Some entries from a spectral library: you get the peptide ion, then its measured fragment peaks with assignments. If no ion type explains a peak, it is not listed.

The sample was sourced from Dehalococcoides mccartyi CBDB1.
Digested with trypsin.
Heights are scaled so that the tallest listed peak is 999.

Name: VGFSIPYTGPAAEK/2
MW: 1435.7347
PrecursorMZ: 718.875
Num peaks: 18
292.130 31 internal GFS
304.165 22 b3
373.187 75 b4-H2O
391.197 41 b4
405.214 31 internal GFSI
467.237 43 y9 2+
476.286 94 a5
486.271 64 b5-H2O
504.285 25 b5
515.283 26 y5
523.781 20 y10 2+
572.304 49 y6
673.350 30 y7
836.414 27 y8
915.459 43 y9-H2O
933.469 999 y9
1046.555 45 y10
1133.581 67 y11
Confidence: secure

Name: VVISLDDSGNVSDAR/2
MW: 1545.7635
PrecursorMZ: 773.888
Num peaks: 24
171.149 605 a2
173.128 94 internal IS-CO
175.119 69 y1
199.144 768 b2
201.123 174 internal IS
246.156 315 y2
312.229 159 b3
381.250 313 b4-H2O
399.261 207 b4
429.237 68 internal ISLD
448.216 246 y4
494.334 97 b5-H2O
574.765 150 y11 2+
665.815 67 y13-H2O 2+
674.822 143 y13 2+
718.351 196 y7
805.380 315 y8
920.408 515 y9
1035.436 911 y10
1148.520 473 y11
1217.540 97 y12-H2O
1218.542 103 y12-H2O 13C
1235.550 999 y12
1348.637 366 y13
Confidence: secure

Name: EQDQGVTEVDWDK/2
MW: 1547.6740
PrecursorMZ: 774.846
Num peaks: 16
240.098 263 b2-H2O
258.109 178 b2
355.126 160 b3-H2O
372.151 169 internal QDQ
483.184 184 b4-H2O
540.205 538 b5-H2O
563.249 239 y4
637.295 131 y11-H2O 2+
639.277 134 b6-H2O
662.316 294 y5
740.319 129 b7-H2O
791.360 200 y6
892.406 999 y7
991.477 122 y8
1048.495 538 y9
1291.589 297 y11
Confidence: secure

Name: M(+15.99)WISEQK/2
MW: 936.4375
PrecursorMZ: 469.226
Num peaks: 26
129.102 134 y1-H2O
130.086 88 y1-NH3
147.113 125 y1
257.161 121 y2-H2O
258.145 194 y2-NH3
270.124 86 b2-CH4SO
275.171 227 y2
306.127 601 a2
316.112 44 b2-H2O
334.122 305 b2
345.140 37 internal SEQ
383.208 74 b3-CH4SO
386.204 89 y3-H2O
404.215 80 y3
437.227 999 prec-CH4SO 2+
447.207 282 b3
460.713 129 prec-NH3 2+
474.220 28 y4-NH3
491.247 754 y4
586.319 41 y5-H2O
587.307 38 y5-NH3
599.282 132 b5-CH4SO
604.331 856 y5
727.344 57 b6-CH4SO
773.387 68 y6-NH3
790.411 244 y6
Confidence: secure

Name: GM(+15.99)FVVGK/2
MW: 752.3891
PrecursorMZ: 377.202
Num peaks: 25
120.081 244 imm. F
129.102 364 y1-H2O
130.086 195 y1-NH3
141.066 385 b2-CH4SO
147.113 273 y1
186.124 131 y2-H2O
187.108 62 y2-NH3
204.134 840 y2
205.064 355 b2
219.149 285 internal FV-CO
247.144 360 internal FV
288.134 78 b3-CH4SO
303.203 999 y3
316.692 241 y6-CH4SO 2+
345.203 438 prec-CH4SO 2+
346.212 37 internal FVV
348.690 46 y6 2+
352.133 136 b3
387.203 74 b4-CH4SO
402.271 316 y4
403.234 49 internal FVVG
451.202 35 b4
486.273 97 b5-CH4SO
543.296 45 b6-CH4SO
549.340 791 y5
Confidence: secure